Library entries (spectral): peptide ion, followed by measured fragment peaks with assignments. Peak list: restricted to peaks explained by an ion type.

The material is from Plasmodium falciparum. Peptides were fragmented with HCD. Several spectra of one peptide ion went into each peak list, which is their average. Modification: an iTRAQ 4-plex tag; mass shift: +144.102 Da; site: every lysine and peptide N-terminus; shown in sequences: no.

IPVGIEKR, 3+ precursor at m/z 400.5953
145.109 12 intact tag
158.092 3 y1-NH3
169.133 9 PV-CO internal
175.119 8 y1
197.128 4 PV internal
224.161 7 y2²⁺
230.198 2 a1
254.150 2 PVG internal
258.193 3 b1
373.735 9 y5²⁺
402.247 10 EK internal
423.270 15 y6²⁺
447.316 20 y2
462.792 4 y7-H2O²⁺
463.286 3 y7-NH3²⁺
471.796 100 y7²⁺
496.273 3 PVGIE internal
511.336 5 b4
559.331 3 y3-NH3
572.353 4 GIEK internal
576.358 7 y3
671.422 2 y4-H2O
689.441 3 y4
729.437 5 y5-NH3
746.464 36 y5
768.474 3 PVGIEK internal
828.505 2 y6-NH3
845.532 16 y6
942.585 2 y7
Est. probability: 0.99